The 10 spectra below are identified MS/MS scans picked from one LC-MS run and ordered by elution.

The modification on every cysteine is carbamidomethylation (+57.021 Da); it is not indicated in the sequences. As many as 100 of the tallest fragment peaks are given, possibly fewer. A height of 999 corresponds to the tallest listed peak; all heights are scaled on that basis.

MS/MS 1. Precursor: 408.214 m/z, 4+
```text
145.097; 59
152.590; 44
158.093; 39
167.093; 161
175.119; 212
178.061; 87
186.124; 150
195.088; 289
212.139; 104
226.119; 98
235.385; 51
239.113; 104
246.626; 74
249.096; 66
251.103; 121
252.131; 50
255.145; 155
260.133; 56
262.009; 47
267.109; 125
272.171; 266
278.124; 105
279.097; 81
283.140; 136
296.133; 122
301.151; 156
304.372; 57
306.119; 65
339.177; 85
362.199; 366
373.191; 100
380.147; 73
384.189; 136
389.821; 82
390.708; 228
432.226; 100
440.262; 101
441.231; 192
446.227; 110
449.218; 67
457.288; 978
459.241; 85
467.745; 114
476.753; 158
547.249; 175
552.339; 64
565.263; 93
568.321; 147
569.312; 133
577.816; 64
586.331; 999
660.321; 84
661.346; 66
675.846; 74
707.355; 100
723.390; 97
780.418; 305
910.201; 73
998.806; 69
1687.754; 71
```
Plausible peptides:
* GKDYTLATGHEGKPR	confident
PTMs: none
Molecular formula: C70H112N22O23
Theoretical neutral mass: 1628.8271 Da
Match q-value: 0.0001
Precursor neutral mass: 1628.827 Da
Annotation: y5 at 586.331, y4 at 457.288, y6²⁺ at 362.199, y7 at 780.418, internal GH at 195.088, y2 at 272.171, y7²⁺ at 390.708, y1 at 175.119, y8²⁺ at 441.231, b5-H2O at 547.249, internal GH-CO at 167.093, y9²⁺ at 476.753, b3 at 301.151, y2-NH3 at 255.145, b2 at 186.124, y5-H2O at 568.321, y5-NH3 at 569.312, internal HE at 267.109, internal TGH at 296.133, internal DY-CO at 251.103, y9-H2O²⁺ at 467.745, internal TGH-H2O at 278.124, internal HE-CO at 239.113, y4-NH3 at 440.262, y8-H2O²⁺ at 432.226, y6 at 723.390, b5 at 565.263, internal DY at 279.097, internal DYT at 380.147, internal HE-H2O at 249.096, y1-NH3 at 158.093

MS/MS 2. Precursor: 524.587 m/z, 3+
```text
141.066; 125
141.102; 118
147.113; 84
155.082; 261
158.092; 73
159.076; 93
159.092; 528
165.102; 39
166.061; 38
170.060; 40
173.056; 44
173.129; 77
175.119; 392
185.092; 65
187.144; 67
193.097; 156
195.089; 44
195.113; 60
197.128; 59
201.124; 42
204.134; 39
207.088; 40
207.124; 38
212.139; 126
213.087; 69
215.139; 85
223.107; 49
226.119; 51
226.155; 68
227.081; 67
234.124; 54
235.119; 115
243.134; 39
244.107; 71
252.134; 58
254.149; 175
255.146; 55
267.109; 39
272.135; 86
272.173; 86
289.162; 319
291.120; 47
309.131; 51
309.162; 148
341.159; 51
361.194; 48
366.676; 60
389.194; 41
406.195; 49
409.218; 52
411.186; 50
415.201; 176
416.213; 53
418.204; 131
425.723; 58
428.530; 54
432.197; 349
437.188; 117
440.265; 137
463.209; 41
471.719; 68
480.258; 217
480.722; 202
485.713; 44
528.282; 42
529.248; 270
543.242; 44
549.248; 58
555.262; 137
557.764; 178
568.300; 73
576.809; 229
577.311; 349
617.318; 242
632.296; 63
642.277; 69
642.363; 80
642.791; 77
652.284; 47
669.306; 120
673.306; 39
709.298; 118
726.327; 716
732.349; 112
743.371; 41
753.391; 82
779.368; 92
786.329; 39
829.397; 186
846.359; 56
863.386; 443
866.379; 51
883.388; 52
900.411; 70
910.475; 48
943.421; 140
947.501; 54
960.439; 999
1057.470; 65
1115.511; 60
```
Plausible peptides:
* GTIWGPPHGNHENR	confident
PTMs: none
Molecular formula: C68H98N24O20
Theoretical neutral mass: 1570.7389 Da
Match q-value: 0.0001
Precursor neutral mass: 1570.739 Da
Annotation: y8 at 960.439, y6 at 726.327, imm W at 159.092, y7 at 863.386, y1 at 175.119, y7²⁺ at 432.197, y2 at 289.162, y9²⁺ at 529.248, internal GP at 155.082, y8²⁺ at 480.722, y10²⁺ at 557.764, b3-H2O at 254.149, y8-NH3 at 943.421, y4 at 555.262, y3 at 418.204, b2-H2O at 141.066, y5 at 669.306, y6-NH3 at 709.298, internal PH at 235.119, b2 at 159.076, y2-NH3 at 272.135, internal TI at 215.139, y1-NH3 at 158.092, internal WG at 244.107, y8-H2O²⁺ at 471.719, internal TI-CO at 187.144, internal PP at 195.113, internal TI-H2O at 197.128, y10-NH3²⁺ at 549.248, internal GPP at 252.134, y7-NH3 at 846.359, internal WGP at 341.159, internal HGN at 309.131, y5-NH3 at 652.284, internal HG at 195.089, internal PHGNH at 543.242, internal GPPH at 389.194, internal HE at 267.109, internal PH-CO at 207.124

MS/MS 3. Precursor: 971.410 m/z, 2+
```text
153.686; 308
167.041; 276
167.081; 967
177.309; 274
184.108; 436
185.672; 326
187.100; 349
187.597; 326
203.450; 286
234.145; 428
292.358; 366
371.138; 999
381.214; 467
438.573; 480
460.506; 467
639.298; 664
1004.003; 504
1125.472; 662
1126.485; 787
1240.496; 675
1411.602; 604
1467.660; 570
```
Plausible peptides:
* QMQSGGLDGEGNEEEFSK	fairly confident
PTMs: none
Molecular formula: C78H120N22O34S
Theoretical neutral mass: 1940.8058 Da
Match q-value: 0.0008
Precursor neutral mass: 1940.805 Da
Annotation: b3-NH3 at 371.138, y11 at 1240.496, y5 at 639.298, y10 at 1125.472, y3 at 381.214, y2 at 234.145

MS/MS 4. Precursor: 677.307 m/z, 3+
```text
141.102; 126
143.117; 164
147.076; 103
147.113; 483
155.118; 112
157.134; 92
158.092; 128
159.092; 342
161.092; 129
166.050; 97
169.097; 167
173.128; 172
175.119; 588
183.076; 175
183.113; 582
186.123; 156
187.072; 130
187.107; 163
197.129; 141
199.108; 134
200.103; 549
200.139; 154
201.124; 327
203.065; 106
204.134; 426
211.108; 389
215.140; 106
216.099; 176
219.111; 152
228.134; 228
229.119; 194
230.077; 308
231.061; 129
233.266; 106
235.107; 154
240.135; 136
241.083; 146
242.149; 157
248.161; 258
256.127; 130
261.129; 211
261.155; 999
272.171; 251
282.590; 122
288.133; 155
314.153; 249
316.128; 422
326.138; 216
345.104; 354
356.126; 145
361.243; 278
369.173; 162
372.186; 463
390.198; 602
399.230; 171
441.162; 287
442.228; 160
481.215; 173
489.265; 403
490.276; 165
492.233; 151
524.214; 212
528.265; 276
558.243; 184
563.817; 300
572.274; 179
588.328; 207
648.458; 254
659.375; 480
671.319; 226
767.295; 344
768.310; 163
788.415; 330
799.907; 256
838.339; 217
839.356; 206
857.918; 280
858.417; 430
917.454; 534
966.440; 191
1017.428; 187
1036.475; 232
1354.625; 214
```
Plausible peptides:
* LNDDFAGDAGHEEAVVEGGK	confident
PTMs: none
Molecular formula: C85H128N24O34
Theoretical neutral mass: 2028.9025 Da
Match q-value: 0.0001
Precursor neutral mass: 2028.899 Da
Annotation: y3 at 261.155, y4 at 390.198, y9 at 917.454, y1 at 147.113, y7 at 659.375, y4-H2O at 372.186, y2 at 204.134, y5 at 489.265, b2-NH3 at 211.108, internal NDD at 345.104, y8 at 788.415, b4-NH3 at 441.162, b2 at 228.134, b3-NH3 at 326.138, y14 at 1354.625, y6 at 588.328, y2-NH3 at 187.107, y2-H2O at 186.123, a2 at 200.139

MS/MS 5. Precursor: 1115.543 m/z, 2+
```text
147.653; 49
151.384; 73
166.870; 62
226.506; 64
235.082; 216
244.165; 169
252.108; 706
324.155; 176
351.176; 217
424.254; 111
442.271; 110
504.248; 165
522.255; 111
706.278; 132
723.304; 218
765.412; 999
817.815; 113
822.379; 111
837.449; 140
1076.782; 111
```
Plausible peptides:
* NHVNEEVVAAEAMAPPEPTPK	fairly confident
PTMs: none
Molecular formula: C96H152N26O33S
Theoretical neutral mass: 2229.0736 Da
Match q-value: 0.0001
Precursor neutral mass: 2229.071 Da
Annotation: y7 at 765.412, b2 at 252.108, b6 at 723.304, b3 at 351.176, b2-NH3 at 235.082, internal PPE at 324.155, y2 at 244.165, b6-NH3 at 706.278, y4-H2O at 424.254, internal PPEPT at 522.255, b7 at 822.379

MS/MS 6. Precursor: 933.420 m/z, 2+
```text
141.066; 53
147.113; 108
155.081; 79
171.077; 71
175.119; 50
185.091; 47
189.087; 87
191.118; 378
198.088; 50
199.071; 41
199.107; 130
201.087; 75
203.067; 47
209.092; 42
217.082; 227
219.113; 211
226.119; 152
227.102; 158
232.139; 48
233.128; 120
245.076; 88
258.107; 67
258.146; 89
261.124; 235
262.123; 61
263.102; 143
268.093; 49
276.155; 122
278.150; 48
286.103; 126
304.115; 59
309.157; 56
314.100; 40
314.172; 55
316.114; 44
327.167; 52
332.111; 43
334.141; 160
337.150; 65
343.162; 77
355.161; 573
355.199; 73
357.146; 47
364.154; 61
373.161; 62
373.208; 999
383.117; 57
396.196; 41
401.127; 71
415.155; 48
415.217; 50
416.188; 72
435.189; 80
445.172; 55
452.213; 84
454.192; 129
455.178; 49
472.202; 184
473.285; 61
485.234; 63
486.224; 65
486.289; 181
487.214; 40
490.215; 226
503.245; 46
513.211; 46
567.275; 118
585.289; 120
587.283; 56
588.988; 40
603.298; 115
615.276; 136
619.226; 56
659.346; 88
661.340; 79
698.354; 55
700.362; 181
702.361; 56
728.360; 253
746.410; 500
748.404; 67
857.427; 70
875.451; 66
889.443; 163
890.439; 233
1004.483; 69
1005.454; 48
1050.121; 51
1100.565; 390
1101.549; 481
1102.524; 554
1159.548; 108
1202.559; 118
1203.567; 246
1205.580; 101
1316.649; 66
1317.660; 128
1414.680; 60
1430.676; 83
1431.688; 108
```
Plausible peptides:
* AFDTSDEPGAEPYLPEK	fairly confident
PTMs: none
Molecular formula: C83H120N18O31
Theoretical neutral mass: 1864.8367 Da
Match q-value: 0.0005
Precursor neutral mass: 1864.825 Da
Annotation: y3 at 373.208, internal EPGA at 355.161, y6 at 746.410, y10 at 1100.565, a2 at 191.118, b2 at 219.113, y4 at 486.289, b3 at 334.141, internal PGA at 226.119, internal PGAEPY at 615.276, internal DTS-H2O at 286.103, y2 at 276.155, y1 at 147.113, y2-H2O at 258.146, internal PGAEP at 452.213, b4 at 435.189, y3-H2O at 355.199, internal GAE at 258.107, y7 at 875.451, internal FDT at 364.154, internal DTS at 304.115, internal SDE at 332.111, internal SDE-H2O at 314.100

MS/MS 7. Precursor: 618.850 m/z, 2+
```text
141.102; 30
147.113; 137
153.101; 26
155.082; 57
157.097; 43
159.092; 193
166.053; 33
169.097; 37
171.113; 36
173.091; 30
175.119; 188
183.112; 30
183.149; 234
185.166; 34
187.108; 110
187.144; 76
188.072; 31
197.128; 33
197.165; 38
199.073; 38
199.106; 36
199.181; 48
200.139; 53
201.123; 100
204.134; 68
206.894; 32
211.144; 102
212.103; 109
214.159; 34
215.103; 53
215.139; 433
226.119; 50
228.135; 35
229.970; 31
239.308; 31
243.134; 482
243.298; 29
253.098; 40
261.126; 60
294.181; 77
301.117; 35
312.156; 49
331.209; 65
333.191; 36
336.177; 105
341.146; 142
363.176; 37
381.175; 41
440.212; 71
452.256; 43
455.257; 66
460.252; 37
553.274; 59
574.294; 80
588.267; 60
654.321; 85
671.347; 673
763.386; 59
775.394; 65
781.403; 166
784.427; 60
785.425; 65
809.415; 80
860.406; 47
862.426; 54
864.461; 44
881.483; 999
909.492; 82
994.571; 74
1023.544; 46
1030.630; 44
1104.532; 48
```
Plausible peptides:
* IEIPLPNEVGR	confident
PTMs: none
Molecular formula: C55H93N15O17
Theoretical neutral mass: 1235.6874 Da
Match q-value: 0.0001
Precursor neutral mass: 1235.685 Da
Annotation: y8 at 881.483, y6 at 671.347, b2 at 243.134, a2 at 215.139, internal IP-CO at 183.149, y1 at 175.119, internal PNE at 341.146, internal PN at 212.103, y6²⁺ at 336.177, internal IP at 211.144, y6-NH3 at 654.321, y5 at 574.294, y9 at 994.571, internal PNEV at 440.212, y3 at 331.209, y7 at 784.427, y8-NH3 at 864.461, internal VG at 157.097, y4 at 460.252

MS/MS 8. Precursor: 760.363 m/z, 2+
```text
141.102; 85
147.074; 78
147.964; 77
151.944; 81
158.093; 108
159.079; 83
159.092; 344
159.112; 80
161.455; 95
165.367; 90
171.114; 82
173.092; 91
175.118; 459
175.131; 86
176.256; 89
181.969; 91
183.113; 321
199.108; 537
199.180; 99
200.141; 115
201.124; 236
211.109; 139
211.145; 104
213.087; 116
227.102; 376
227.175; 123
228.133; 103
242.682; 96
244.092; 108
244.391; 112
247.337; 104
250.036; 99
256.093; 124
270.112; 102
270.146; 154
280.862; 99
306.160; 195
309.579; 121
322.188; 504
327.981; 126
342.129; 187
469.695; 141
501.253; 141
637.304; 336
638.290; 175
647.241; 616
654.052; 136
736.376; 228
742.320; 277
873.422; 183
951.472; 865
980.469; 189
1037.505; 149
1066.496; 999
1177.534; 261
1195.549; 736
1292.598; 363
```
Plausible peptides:
* LNPEDGGTVWEFR	confident
PTMs: none
Molecular formula: C68H98N18O22
Theoretical neutral mass: 1518.7103 Da
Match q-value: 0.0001
Precursor neutral mass: 1518.711 Da
Annotation: y9 at 1066.496, y8 at 951.472, y10 at 1195.549, internal PE-CO at 199.108, y2 at 322.188, y1 at 175.118, internal PE at 227.102, y11 at 1292.598, imm W at 159.092, y4 at 637.304, internal TV-H2O at 183.113, y10-H2O at 1177.534, internal TV at 201.124, y5 at 736.376, internal PED at 342.129, y11-NH3²⁺ at 638.290, b2-NH3 at 211.109, a2 at 200.141, y1-NH3 at 158.093, b2 at 228.133

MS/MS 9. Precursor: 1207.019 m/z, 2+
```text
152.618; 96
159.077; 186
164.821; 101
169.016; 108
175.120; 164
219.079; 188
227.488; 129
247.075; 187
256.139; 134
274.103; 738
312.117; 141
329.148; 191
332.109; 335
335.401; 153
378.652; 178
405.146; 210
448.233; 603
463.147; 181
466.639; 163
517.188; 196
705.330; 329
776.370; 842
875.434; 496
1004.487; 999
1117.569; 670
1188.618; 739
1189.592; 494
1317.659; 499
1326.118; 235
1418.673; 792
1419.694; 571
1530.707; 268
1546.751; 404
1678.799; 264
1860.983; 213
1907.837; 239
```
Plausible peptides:
* SADMTDDMQTEAIEVAQEAMAR	confident
PTMs: none
Molecular formula: C95H157N27O40S3
Theoretical neutral mass: 2412.0243 Da
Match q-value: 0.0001
Precursor neutral mass: 2412.023 Da
Annotation: y9 at 1004.487, y7 at 776.370, y13 at 1418.673, y11 at 1188.618, b3 at 274.103, y10 at 1117.569, y4 at 448.233, y12 at 1317.659, y8 at 875.434, y14 at 1546.751, internal TDD at 332.109, y6 at 705.330, y17 at 1907.837, b4 at 405.146, internal AQE at 329.148, internal DM-CO at 219.079, internal DM at 247.075, b2 at 159.077, internal DMTD at 463.147, y1 at 175.120

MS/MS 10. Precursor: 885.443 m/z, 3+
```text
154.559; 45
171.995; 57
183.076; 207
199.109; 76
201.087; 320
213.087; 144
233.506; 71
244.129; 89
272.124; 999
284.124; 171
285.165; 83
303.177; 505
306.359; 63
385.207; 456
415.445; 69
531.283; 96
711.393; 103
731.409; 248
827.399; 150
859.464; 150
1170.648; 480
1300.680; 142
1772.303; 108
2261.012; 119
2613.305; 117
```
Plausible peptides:
* [+42.0106]-SAALINVDDPDAMEPTLQSILDQR	fairly confident
PTMs: acetylation on the N-terminus
Molecular formula: C112H184N30O42S
Theoretical neutral mass: 2653.2905 Da
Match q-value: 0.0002
Precursor neutral mass: 2653.307 Da
Annotation: b3 at 272.124, y2 at 303.177, y10 at 1170.648, b4 at 385.207, b2 at 201.087, y6 at 731.409, b2-H2O at 183.076, internal PDA at 284.124, y7 at 859.464, internal DP at 213.087, b7 at 711.393, y4 at 531.283, a3 at 244.129, y2-H2O at 285.165, internal PT at 199.109

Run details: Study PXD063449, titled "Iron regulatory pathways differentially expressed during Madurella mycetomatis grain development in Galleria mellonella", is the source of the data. Biological source: Madurella mycetomatis. Madurella mycetomatis grain formation was studied in a Galleria mellonella larval infection model by transcriptomics. Peptides were produced with trypsin as the protease. Fragmentation: HCD; instrument: Q Exactive.